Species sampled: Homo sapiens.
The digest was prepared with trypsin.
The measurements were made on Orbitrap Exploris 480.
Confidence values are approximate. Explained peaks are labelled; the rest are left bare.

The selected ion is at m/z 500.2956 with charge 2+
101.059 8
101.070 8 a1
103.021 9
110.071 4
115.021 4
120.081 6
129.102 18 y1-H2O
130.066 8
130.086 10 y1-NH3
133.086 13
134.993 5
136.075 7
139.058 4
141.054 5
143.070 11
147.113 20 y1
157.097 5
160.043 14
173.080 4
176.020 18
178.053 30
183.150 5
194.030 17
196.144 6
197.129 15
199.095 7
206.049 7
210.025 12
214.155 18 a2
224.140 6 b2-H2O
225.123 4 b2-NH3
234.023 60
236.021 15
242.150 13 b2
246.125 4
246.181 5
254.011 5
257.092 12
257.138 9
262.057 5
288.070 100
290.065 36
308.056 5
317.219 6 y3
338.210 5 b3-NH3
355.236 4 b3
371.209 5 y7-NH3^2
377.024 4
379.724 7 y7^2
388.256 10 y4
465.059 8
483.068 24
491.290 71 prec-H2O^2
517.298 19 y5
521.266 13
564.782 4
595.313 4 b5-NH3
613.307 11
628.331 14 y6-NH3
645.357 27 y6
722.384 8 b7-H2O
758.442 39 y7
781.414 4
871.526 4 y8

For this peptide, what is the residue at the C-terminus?
Lysine, symbol K.

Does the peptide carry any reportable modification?
Nope.

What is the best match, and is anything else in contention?
QLLQEAGIK (confident)

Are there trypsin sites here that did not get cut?
It has none.

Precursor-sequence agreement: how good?
Theoretical m/z 500.2953; mass error +0.6 ppm.